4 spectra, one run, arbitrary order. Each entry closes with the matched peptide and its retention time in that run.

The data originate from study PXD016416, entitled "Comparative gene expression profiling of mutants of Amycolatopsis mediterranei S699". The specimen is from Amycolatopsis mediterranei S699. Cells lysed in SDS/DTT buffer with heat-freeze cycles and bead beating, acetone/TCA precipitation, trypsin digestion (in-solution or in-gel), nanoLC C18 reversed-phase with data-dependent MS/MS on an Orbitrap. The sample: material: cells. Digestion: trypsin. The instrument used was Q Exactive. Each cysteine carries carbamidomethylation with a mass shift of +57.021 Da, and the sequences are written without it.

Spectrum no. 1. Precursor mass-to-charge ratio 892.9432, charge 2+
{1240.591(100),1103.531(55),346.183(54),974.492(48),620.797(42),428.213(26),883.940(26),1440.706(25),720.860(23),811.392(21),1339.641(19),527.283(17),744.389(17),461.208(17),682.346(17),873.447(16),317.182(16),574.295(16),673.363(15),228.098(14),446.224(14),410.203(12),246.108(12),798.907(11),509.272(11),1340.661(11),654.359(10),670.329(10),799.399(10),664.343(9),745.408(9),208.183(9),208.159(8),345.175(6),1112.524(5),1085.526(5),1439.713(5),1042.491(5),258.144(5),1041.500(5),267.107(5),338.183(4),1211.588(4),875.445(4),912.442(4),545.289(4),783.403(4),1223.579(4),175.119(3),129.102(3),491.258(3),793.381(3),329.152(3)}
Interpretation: STGVTVHETEAVIDNGR, probability 99%
Ions assigned:
{1240.591(100) y11,1103.531(55) y10,346.183(54) y3,974.492(48) y9,620.797(42) y11(2+),428.213(26) b5-H2O,883.940(26) precursor-H2O(2+),1440.706(25) y13,720.860(23) y13(2+),811.392(21) b8,1339.641(19) y12,527.283(17) b6-H2O,744.389(17) y7,461.208(17) y4,682.346(17) b7,873.447(16) y8,317.182(16) a4,574.295(16) y5,673.363(15) y6,228.098(14) b3-H2O,446.224(14) b5,410.203(12) ?,246.108(12) b3,798.907(11) y15(2+),509.272(11) ?,1340.661(11) ?,654.359(10) a7,670.329(10) y12(2+),799.399(10) ?,664.343(9) b7-H2O,745.408(9) ?,208.183(9) ?,208.159(8) ?,345.175(6) b4,1112.524(5) b11,1085.526(5) y10-H2O,1439.713(5) b14,1042.491(5) ?,258.144(5) int TGV,1041.500(5) b10,267.107(5) int HE,338.183(4) int TVH,1211.588(4) b12,875.445(4) ?,912.442(4) b9,545.289(4) b6,783.403(4) a8,1223.579(4) y11-NH3,175.119(3) y1,129.102(3) ?,491.258(3) ?,793.381(3) b8-H2O,329.152(3) y3-NH3}
tR = 34.1 min

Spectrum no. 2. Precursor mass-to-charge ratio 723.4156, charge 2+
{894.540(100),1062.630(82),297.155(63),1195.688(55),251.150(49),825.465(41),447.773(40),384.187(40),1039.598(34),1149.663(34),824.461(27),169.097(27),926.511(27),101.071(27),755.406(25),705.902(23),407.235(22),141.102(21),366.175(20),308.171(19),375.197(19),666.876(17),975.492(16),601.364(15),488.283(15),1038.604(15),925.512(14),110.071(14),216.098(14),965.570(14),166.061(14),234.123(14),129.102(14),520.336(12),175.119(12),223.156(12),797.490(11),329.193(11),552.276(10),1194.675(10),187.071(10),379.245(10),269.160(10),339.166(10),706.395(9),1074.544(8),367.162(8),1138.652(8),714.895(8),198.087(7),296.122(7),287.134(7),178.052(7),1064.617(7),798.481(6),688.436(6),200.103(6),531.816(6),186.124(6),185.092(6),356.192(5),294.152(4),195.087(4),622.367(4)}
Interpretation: PAQSPAPPVIIGGGGK, probability 90%
Ions assigned:
{894.540(100) y10,1062.630(82) y12,297.155(63) b3,1195.688(55) ?,251.150(49) ?,825.465(41) ?,447.773(40) y10(2+),384.187(40) b4,1039.598(34) ?,1149.663(34) y13,824.461(27) ?,169.097(27) b2,926.511(27) ?,101.071(27) imm. Q,755.406(25) ?,705.902(23) ?,407.235(22) ?,141.102(21) a2,366.175(20) b4-H2O,308.171(19) ?,375.197(19) y5,666.876(17) ?,975.492(16) ?,601.364(15) y7,488.283(15) y6,1038.604(15) ?,925.512(14) ?,110.071(14) ?,216.098(14) int QS,965.570(14) y11,166.061(14) ?,234.123(14) ?,129.102(14) y1-H2O,520.336(12) ?,175.119(12) ?,223.156(12) ?,797.490(11) y9,329.193(11) ?,552.276(10) b6,1194.675(10) ?,187.071(10) ?,379.245(10) ?,269.160(10) a3,339.166(10) ?,706.395(9) ?,1074.544(8) ?,367.162(8) b4-NH3,1138.652(8) ?,714.895(8) precursor-NH3(2+),198.087(7) int QS-H2O,296.122(7) ?,287.134(7) int AQS,178.052(7) ?,1064.617(7) ?,798.481(6) ?,688.436(6) ?,200.103(6) int AQ,531.816(6) y12(2+),186.124(6) y2-H2O,185.092(6) int SP,356.192(5) a4,294.152(4) ?,195.087(4) ?,622.367(4) ?}
tR = 36.1 min

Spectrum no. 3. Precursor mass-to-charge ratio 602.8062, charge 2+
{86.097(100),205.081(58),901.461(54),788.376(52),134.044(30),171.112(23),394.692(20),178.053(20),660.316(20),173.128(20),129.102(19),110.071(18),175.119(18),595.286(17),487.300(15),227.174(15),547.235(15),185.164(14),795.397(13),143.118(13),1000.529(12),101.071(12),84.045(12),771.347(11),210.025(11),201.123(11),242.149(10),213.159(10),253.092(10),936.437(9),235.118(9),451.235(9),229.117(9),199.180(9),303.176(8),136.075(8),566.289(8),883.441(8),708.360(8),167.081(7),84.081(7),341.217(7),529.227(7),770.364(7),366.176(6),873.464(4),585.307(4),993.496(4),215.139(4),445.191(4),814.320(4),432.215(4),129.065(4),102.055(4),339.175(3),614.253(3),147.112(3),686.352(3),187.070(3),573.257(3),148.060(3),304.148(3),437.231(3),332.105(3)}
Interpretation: SKDTDIQLVAD, probability 99%
Ions assigned:
{86.097(100) imm. L/I,205.081(58) y2,901.461(54) b8,788.376(52) b7,134.044(30) y1,171.112(23) int VA,394.692(20) b7(2+),178.053(20) ?,660.316(20) b6,173.128(20) ?,129.102(19) ?,110.071(18) ?,175.119(18) ?,595.286(17) ?,487.300(15) ?,227.174(15) ?,547.235(15) b5,185.164(14) int LV-CO,795.397(13) ?,143.118(13) int VA-CO,1000.529(12) b9,101.071(12) imm. Q,84.045(12) imm. Q-NH3,771.347(11) b7-NH3,210.025(11) ?,201.123(11) int DI-CO,242.149(10) int IQ,213.159(10) int LV,253.092(10) ?,936.437(9) ?,235.118(9) ?,451.235(9) b8(2+),229.117(9) int DI,199.180(9) ?,303.176(8) ?,136.075(8) ?,566.289(8) ?,883.441(8) ?,708.360(8) ?,167.081(7) ?,84.081(7) imm. K-NH3,341.217(7) int QLV,529.227(7) b5-H2O,770.364(7) b7-H2O,366.176(6) ?,873.464(4) a8,585.307(4) ?,993.496(4) ?,215.139(4) ?,445.191(4) int DTDI,814.320(4) ?,432.215(4) ?,129.065(4) ?,102.055(4) ?,339.175(3) ?,614.253(3) ?,147.112(3) ?,686.352(3) ?,187.070(3) y2-H2O,573.257(3) ?,148.060(3) ?,304.148(3) y3,437.231(3) ?,332.105(3) int DTD}
tR = 41.0 min

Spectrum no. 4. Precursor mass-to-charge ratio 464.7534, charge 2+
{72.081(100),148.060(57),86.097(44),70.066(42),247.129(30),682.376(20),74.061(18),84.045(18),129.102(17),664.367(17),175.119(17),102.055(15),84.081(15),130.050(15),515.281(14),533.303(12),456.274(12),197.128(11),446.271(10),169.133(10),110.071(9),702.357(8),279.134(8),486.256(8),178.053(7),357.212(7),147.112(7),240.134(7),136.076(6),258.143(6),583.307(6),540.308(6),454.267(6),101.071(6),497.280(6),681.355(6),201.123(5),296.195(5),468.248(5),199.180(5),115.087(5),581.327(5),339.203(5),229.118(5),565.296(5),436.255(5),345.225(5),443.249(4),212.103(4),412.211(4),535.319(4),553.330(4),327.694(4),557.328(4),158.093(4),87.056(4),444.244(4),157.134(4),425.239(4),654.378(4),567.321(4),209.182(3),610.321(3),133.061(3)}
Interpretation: EKVEPVVE, probability 99%
Ions assigned:
{72.081(100) imm. V,148.060(57) y1,86.097(44) ?,70.066(42) imm. P,247.129(30) y2,682.376(20) b6,74.061(18) ?,84.045(18) imm. E-H2O,129.102(17) ?,664.367(17) b6-H2O,175.119(17) ?,102.055(15) a1,84.081(15) imm. K-NH3,130.050(15) y1-H2O,515.281(14) ?,533.303(12) ?,456.274(12) ?,197.128(11) int PV,446.271(10) ?,169.133(10) int PV-CO,110.071(9) ?,702.357(8) ?,279.134(8) ?,486.256(8) b4,178.053(7) ?,357.212(7) b3,147.112(7) ?,240.134(7) b2-H2O,136.076(6) ?,258.143(6) b2,583.307(6) b5,540.308(6) ?,454.267(6) int KVEP,101.071(6) ?,497.280(6) ?,681.355(6) ?,201.123(5) ?,296.195(5) int PVV,468.248(5) b4-H2O,199.180(5) ?,115.087(5) ?,581.327(5) ?,339.203(5) b3-H2O,229.118(5) y2-H2O,565.296(5) b5-H2O,436.255(5) ?,345.225(5) ?,443.249(4) y4,212.103(4) ?,412.211(4) ?,535.319(4) ?,553.330(4) ?,327.694(4) ?,557.328(4) ?,158.093(4) ?,87.056(4) ?,444.244(4) ?,157.134(4) ?,425.239(4) y4-H2O,654.378(4) a6,567.321(4) ?,209.182(3) ?,610.321(3) ?,133.061(3) ?}
tR = 33.6 min